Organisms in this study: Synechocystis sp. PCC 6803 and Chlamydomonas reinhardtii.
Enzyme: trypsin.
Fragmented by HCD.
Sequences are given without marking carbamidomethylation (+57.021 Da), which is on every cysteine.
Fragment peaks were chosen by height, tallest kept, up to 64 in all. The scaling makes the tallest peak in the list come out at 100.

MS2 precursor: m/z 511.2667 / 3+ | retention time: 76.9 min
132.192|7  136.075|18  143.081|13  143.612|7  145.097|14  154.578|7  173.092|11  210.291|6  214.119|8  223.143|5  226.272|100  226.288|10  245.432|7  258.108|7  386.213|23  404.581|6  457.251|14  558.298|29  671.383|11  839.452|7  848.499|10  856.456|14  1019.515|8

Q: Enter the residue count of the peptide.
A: Peptide length = 16 residues.

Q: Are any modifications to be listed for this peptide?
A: No, none.

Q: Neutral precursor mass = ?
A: First m/z − 1.00728, then × 3: 1530.778 Da.

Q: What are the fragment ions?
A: 136.075 immonium Y; 143.081 b2; 145.097 internal TA-CO; 173.092 internal TA; 214.119 b3; 258.108 internal AAD; 386.213 y4; 457.251 y5; 558.298 y6; 671.383 y7; 856.456 y9; 1019.515 y10

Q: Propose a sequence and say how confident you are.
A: AAAADLYGQLTAGGPR
Posterior probability: 99%
Runners-up: none found

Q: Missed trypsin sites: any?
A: No, none.

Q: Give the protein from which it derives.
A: Acyl-coenzyme A oxidase (CHLRE_16g687350v5, A0A2K3CUM5, Chlamydomonas reinhardtii), residues 589 to 604.